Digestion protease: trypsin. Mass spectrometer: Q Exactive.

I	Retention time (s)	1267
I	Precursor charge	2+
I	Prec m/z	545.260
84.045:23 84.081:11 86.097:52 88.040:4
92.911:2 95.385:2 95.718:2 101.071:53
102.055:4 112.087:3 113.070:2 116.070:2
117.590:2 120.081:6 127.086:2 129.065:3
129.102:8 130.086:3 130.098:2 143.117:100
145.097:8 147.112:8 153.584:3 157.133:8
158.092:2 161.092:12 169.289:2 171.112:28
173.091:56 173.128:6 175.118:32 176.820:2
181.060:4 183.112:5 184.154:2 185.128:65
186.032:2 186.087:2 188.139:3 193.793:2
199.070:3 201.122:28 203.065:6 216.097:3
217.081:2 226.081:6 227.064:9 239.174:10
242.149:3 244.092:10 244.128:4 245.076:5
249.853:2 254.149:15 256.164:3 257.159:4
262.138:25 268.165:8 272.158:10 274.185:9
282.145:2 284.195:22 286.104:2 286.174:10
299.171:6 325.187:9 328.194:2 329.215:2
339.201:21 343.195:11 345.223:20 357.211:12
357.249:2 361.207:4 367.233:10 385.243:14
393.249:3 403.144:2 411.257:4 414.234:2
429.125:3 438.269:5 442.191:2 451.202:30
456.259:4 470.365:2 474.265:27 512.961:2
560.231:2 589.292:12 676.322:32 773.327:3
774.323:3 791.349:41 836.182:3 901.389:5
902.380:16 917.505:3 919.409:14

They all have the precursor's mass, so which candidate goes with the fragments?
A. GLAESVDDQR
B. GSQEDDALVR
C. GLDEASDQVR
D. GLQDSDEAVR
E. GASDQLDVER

D
b and y ions that find a matching peak: 4 for A, 2 for B, 4 for C, 10 for D and 3 for E.

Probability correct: 99%
Peaks accounted for: 84.05 -> E-H2O immonium | 86.10 -> L/I immonium | 88.04 -> D immonium | 101.07 -> Q immonium | 102.06 -> E immonium | 112.09 -> R-NH3 immonium | 143.12 -> a2 | 158.09 -> y1-NH3 | 171.11 -> b2 | 175.12 -> y1 | 203.07 -> int. DS | 216.10 -> int. QD-CO | 217.08 -> int. DE-CO | 227.06 -> int. DE-H2O | 242.15 -> int. LQ | 244.09 -> int. QD | 245.08 -> int. DE | 257.16 -> y2-NH3 | 274.19 -> y2 | 282.15 -> b3-NH3 | 299.17 -> b3 | 328.19 -> y3-NH3 | 345.22 -> y3 | 403.14 -> int. SDEA | 451.20 -> y8-H2O++ | 456.26 -> y4-H2O | 474.27 -> y4 | 589.29 -> y5 | 676.32 -> y6 | 774.32 -> y7-NH3 | 791.35 -> y7 | 901.39 -> y8-H2O | 902.38 -> y8-NH3 | 919.41 -> y8